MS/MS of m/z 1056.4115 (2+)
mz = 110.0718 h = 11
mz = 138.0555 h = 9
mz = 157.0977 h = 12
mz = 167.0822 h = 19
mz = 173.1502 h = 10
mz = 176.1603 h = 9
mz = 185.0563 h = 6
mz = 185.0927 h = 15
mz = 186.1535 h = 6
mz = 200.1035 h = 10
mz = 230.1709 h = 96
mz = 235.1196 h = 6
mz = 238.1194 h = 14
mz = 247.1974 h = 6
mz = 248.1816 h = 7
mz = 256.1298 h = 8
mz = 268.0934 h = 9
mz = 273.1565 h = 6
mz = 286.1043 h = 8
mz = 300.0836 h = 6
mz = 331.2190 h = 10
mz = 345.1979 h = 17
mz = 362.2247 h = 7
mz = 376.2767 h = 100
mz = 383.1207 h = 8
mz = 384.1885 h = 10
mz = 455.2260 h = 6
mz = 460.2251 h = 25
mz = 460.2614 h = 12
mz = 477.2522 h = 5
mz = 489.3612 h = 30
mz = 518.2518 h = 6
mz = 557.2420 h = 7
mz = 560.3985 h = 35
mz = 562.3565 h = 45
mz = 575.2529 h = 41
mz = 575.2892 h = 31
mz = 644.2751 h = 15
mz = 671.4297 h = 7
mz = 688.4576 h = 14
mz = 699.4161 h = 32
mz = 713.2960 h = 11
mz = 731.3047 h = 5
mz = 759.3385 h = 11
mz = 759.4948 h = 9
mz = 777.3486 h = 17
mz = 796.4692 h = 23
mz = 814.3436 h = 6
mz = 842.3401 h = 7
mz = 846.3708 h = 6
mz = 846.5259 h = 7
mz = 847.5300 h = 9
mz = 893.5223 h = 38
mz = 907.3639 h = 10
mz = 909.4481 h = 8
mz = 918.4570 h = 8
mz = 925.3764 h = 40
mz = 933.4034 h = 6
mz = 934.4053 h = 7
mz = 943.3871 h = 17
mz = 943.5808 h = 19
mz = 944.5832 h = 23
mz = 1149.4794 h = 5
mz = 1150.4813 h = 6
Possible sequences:
  (tmt)-DDDS(ph)S(ph)ET(ph)PPHWK(tmt) (0.99)
Modified residues: a TMT 6/10/11-plex tag on the N-terminus, phosphorylation on S4, phosphorylation on S5, phosphorylation on T7 and a TMT 6/10/11-plex tag on K12 | Chemical formula: C76[13C]8H127N18[15N]2O37P3 | Calculated monoisotopic mass: 2110.8093 Da | Bond coverage: 8 of 11 | Protein's organism: Mus musculus | Observed mass: 2110.808 Da | Stretches of unproven order: S4-T7
Assignments:
ion	m/z
y1	376.2767
y2	562.3565
y3	699.4161
y4	796.4692
y5	893.5223
b1	345.1979
b2	460.2251
b3	575.2529
b3-H2O	557.2420
b4-H3PO4	644.2751
internal PPHW	518.2518
imm(H)	110.0718
cleaved tag	230.1709

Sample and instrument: The specimen is from Mus musculus. Conditions of this sample: strain: C57BL/6J; material: pancreatic islets.